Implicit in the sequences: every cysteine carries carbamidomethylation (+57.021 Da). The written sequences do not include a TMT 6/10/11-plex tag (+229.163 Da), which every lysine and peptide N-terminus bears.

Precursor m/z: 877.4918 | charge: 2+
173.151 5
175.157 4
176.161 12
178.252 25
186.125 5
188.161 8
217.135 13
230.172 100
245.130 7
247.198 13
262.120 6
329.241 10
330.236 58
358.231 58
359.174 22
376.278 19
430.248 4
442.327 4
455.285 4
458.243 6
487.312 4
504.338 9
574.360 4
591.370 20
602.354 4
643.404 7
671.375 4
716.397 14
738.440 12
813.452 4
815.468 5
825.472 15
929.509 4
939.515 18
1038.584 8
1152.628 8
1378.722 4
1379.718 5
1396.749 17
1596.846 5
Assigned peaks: {"230.172": "whole tag", "358.231": "b1", "330.236": "a1", "359.174": "int(PFN)", "591.370": "y3", "376.278": "y1", "939.515": "y6", "1396.749": "y10", "825.472": "y5", "716.397": "b4", "217.135": "int(PF-CO)", "738.440": "y4", "504.338": "y2", "1152.628": "y8", "1038.584": "y7", "245.130": "int(PF)", "458.243": "int(PFNV)", "262.120": "int(FN)", "815.468": "b5", "1379.718": "y10-NH3", "602.354": "b3", "455.285": "b2", "487.312": "y2-NH3", "574.360": "a3", "929.509": "b6"}
Ranked matches:
* QPFNVNSFSQK (confidence 99%)
Modified residues: only the fixed ones
Chemical formula: C74[13C]8H126N18[15N]2O22
Monoisotopic mass: 1752.9565 Da
Matched intensity: 80%
Bond coverage: 10 of 10
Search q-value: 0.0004

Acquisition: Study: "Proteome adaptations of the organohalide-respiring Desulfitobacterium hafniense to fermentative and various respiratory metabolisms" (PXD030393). organism=Desulfitobacterium hafniense DCB-2. The sample: strain: DCB-2; material: cells; extract: OFF-Gel peptide fraction; fraction: 12. Digested with trypsin. How were the spectra acquired? On Orbitrap Fusion Lumos, using HCD.